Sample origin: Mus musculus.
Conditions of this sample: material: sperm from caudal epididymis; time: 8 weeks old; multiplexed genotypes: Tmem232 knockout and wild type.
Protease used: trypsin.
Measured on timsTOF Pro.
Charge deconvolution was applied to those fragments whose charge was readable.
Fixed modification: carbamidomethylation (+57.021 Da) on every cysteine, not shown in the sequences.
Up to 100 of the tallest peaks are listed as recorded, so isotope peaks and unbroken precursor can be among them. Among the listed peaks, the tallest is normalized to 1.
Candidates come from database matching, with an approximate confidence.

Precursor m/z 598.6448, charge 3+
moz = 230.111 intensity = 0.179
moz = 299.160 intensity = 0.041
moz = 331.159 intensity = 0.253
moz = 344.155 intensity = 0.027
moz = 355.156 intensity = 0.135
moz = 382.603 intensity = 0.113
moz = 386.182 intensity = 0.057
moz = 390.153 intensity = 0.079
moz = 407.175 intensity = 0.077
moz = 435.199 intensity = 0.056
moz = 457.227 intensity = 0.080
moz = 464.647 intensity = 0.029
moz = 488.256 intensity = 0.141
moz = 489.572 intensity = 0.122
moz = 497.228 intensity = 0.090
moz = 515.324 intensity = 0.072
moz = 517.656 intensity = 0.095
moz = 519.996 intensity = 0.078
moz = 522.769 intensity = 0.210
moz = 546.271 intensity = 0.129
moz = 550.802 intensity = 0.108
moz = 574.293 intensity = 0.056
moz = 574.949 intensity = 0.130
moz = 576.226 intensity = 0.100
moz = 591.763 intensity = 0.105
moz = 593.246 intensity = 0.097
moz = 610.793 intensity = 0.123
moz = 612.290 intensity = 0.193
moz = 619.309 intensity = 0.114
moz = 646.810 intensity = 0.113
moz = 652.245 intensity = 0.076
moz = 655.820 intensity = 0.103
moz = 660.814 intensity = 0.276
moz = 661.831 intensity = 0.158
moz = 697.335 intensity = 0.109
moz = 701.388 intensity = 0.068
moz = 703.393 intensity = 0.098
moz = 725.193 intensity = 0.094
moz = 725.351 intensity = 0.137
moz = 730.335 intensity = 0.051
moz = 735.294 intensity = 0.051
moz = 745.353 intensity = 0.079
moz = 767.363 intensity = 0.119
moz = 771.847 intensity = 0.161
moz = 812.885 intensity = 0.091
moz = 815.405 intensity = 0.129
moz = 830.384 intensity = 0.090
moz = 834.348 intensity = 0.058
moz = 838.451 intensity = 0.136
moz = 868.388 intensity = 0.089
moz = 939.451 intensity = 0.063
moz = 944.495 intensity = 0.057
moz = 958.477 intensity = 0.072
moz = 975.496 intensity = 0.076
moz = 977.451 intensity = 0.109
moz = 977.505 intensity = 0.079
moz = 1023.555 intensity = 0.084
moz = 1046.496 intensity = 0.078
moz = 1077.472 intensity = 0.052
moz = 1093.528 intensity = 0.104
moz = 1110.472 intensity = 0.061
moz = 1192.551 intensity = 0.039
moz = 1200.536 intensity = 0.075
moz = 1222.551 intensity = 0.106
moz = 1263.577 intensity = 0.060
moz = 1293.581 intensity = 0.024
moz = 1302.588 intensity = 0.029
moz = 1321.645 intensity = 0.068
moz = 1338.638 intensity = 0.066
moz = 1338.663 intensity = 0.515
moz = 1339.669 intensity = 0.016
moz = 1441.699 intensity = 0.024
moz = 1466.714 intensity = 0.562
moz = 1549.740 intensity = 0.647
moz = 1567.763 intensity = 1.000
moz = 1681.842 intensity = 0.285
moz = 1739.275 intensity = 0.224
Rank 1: LITQTFN(+0.98)HHNQLAQK
Conf.: probable, 90%
Modifications: deamidation on N7
Theoretical neutral mass: 1792.9220 Da
Error: -5.3 ppm
Matched intensity: 49%
Cleavages seen: 7 of 14
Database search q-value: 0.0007
From protein: Nuclear migration protein nudC (Nudc, O35685)
Location: 54-68
Order not shown by the fragments: F6-N7, N10-K15
Explained peaks: 230.111 internal-TQ, 331.159 internal-TQT, 390.153 internal-N(+0.98)HH, 488.256 y8^2, 489.572 y12^3, 610.793 y10-NH3^2, 619.309 y10^2, 660.814 y11-H2O^2, 701.388 y6, 725.351 y12-NH3^2, 815.405 b14-H2O^2, 838.451 y7, 939.451 b8-NH3, 958.477 y8-NH3, 975.496 y8, 1093.528 b9, 1321.645 y11-NH3, 1338.663 y11, 1339.669 y11+i, 1466.714 y12, 1549.740 y13-H2O, 1567.763 y13